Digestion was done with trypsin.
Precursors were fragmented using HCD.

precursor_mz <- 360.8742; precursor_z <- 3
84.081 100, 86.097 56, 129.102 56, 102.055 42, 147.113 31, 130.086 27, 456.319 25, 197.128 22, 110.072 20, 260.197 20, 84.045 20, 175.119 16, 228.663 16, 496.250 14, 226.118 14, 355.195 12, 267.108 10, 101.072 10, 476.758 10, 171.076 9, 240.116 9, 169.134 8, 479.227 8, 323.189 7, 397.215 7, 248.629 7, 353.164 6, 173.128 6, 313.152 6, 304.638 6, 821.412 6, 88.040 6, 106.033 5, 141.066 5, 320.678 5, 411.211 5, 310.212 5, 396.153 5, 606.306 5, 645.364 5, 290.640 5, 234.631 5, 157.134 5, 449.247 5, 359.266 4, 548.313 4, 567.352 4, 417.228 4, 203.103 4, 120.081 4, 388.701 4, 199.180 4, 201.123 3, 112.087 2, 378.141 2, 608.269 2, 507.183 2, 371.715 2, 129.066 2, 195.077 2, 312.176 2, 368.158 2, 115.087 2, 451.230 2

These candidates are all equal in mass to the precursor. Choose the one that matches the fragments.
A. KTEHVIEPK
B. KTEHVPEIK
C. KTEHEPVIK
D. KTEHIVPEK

Option C, KTEHEPVIK. Series b and y, matched ions: 4 for A, 7 for B, 11 for C and 4 for D.

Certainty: 0.99
Assigned peaks:
ion	m/z
imm(K-NH3)	84.081
imm(L/I)	86.097
y1-H2O	129.102
imm(E)	102.055
y1	147.113
y1-NH3	130.086
y4	456.319
int. PV	197.128
imm(H)	110.072
y2	260.197
imm(E-H2O)	84.045
y4++	228.663
b4	496.250
precursor-NH3+++	355.195
int. EH	267.108
y8++	476.758
b4-NH3++	240.116
int. PV-CO	169.134
b4-NH3	479.227
b4++	248.629
b6-NH3++	353.164
b5++	313.152
b5-NH3++	304.638
b7	821.412
b7++	411.211
int. PVI	310.212
int. EHE	396.153
y3	359.266
y5-H2O	567.352
y7-H2O++	417.228
int. EHE-H2O	378.141
b5-NH3	608.269
int. TEH	368.158